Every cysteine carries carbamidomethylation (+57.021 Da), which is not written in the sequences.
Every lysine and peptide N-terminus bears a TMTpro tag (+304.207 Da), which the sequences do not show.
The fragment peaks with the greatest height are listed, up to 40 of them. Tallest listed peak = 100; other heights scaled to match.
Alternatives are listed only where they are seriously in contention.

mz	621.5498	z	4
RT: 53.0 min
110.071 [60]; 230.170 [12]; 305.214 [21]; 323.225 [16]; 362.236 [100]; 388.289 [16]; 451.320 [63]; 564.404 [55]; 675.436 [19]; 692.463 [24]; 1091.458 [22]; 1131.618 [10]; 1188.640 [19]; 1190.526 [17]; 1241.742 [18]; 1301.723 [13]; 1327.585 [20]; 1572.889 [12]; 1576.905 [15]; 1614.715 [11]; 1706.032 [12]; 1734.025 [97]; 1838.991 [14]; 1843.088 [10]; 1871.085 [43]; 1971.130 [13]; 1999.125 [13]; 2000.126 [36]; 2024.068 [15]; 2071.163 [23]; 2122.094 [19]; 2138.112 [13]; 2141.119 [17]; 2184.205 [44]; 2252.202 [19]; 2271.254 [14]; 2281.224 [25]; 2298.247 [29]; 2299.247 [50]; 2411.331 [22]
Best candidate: GPPPTN[+0.9840]GVMHVDECVEFHR
Match confidence: 80%
Precursor neutral mass: 2482.170 Da
Matched peaks:
mz,ion
110.07,Imm-H
305.21,whole tag
362.24,b(1)
1091.46,y(8)
1190.53,y(9)
1327.59,y(10)
1614.72,y(13)

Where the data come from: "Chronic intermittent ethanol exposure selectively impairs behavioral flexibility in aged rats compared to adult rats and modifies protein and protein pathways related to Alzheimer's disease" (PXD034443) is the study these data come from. Biological source: Rattus norvegicus. The sample: material: hippocampus; time: aged (70 weeks old at start); tmt mix: ethanol gavage and water gavage rats; fraction: 11. Enzyme: trypsin. Recorded on Q Exactive HF.